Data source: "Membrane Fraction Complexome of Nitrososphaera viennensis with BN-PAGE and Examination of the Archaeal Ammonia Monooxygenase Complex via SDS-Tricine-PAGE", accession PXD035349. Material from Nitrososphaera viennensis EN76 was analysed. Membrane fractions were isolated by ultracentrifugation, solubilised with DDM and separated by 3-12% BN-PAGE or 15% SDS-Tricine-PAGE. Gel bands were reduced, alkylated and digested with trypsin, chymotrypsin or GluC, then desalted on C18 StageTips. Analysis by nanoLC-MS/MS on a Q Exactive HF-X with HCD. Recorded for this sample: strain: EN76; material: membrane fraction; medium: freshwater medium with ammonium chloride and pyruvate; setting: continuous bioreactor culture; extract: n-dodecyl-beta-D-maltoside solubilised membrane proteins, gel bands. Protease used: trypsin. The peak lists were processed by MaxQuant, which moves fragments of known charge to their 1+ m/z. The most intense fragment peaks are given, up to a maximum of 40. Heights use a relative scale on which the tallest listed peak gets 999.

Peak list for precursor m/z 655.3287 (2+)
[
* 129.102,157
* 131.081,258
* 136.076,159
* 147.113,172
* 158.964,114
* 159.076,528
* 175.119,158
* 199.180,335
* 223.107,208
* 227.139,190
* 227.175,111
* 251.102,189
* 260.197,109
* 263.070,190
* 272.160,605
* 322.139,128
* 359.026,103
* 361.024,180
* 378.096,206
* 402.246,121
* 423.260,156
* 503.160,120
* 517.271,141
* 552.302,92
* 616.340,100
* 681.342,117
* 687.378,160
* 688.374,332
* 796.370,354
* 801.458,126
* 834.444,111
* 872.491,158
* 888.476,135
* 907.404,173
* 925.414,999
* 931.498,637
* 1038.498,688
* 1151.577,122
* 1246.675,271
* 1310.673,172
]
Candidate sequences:
1. SALIEDEEYLK [99%]
Modified residues: none
Precursor error: -1.6 ppm
Share of listed intensity explained: 56%
Bonds covered: 9 of 10
Residues the ladder does not order: S1-A2
Assigned peaks:
[
* 129.102,157 (y_1-H2O)
* 131.081,258 (a_2)
* 136.076,159 (Y immonium)
* 147.113,172 (y_1)
* 158.964,114 (?)
* 159.076,528 (b_2)
* 175.119,158 (?)
* 199.180,335 (int. LI-CO)
* 223.107,208 (?)
* 227.139,190 (?)
* 227.175,111 (int. LI)
* 251.102,189 (?)
* 260.197,109 (y_2)
* 263.070,190 (?)
* 272.160,605 (b_3)
* 322.139,128 (?)
* 359.026,103 (?)
* 361.024,180 (?)
* 378.096,206 (?)
* 402.246,121 (?)
* 423.260,156 (y_3)
* 503.160,120 (int. EDEE)
* 517.271,141 (?)
* 552.302,92 (y_4)
* 616.340,100 (?)
* 681.342,117 (y_5)
* 687.378,160 (?)
* 688.374,332 (?)
* 796.370,354 (y_6)
* 801.458,126 (?)
* 834.444,111 (?)
* 872.491,158 (?)
* 888.476,135 (?)
* 907.404,173 (y_7-H2O)
* 925.414,999 (y_7)
* 931.498,637 (?)
* 1038.498,688 (y_8)
* 1151.577,122 (y_9)
* 1246.675,271 (?)
* 1310.673,172 (?)
]